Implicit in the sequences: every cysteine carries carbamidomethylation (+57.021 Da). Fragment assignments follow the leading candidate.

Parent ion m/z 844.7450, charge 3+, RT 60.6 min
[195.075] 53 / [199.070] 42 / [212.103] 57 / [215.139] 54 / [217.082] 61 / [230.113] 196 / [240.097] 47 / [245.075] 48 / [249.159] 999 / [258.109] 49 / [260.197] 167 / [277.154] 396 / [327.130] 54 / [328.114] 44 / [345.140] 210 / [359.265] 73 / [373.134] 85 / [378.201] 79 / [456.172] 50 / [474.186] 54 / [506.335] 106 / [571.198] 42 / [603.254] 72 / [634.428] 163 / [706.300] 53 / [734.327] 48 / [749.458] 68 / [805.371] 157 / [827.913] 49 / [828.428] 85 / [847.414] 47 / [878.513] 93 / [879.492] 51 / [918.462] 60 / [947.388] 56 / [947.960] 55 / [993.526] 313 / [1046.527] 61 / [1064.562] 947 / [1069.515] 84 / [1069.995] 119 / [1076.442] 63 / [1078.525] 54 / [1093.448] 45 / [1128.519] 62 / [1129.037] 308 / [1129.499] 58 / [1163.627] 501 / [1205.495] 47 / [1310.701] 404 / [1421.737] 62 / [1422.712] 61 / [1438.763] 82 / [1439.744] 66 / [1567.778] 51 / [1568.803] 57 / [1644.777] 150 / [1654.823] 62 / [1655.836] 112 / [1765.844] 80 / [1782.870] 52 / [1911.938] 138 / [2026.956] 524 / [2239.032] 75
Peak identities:
mz,ion
260.197,y2
359.265,y3
506.335,y4
634.428,y5
749.458,y6
878.513,y7
993.526,y8
1064.562,y9
1163.627,y10
1310.701,y11
1438.763,y12
1567.778,y13
1654.823,y14
827.913,y14++
1782.870,y15
1911.938,y16
2026.956,y17
1128.519,y19++
277.154,b2
378.201,b3
1421.737,y12-NH3
1765.844,y15-NH3
947.960,y16-NH3++
1069.515,y18-NH3++
2239.032,y19-NH3
1076.442,b9-H2O
1205.495,b10-NH3
249.159,a2
199.070,internal SE-H2O
212.103,internal TQ-H2O
215.139,internal LT
217.082,internal SE
230.113,internal TQ
240.097,internal EQ-H2O
245.075,internal DE
258.109,internal EQ
327.130,internal TQD-H2O
345.140,internal TQD
373.134,internal QDE
474.186,internal TQDE
1655.836,y14 iso1
Candidate: YLTQDEQSEQFVADEDKFVLK (confidence 99%)
Modified residues: none
Precursor error: +2.5 ppm
Share of listed intensity explained: 79%
Protein match: Splicing factor Cactin (SMACR_09091, A0A8S8ZN53)
Residues whose order the peaks leave open: Y1-L2, L20-K21

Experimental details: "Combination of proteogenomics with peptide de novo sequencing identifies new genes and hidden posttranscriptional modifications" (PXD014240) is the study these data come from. Biological source: Sordaria macrospora. The sample: strain: R19027 (wild type); genotype: wild type; genome: PRJNA391581; material: mycelium; time: 7 days; medium: BMM liquid medium; method: trypsin digestion, pH 8. Protein digestion was performed with trypsin.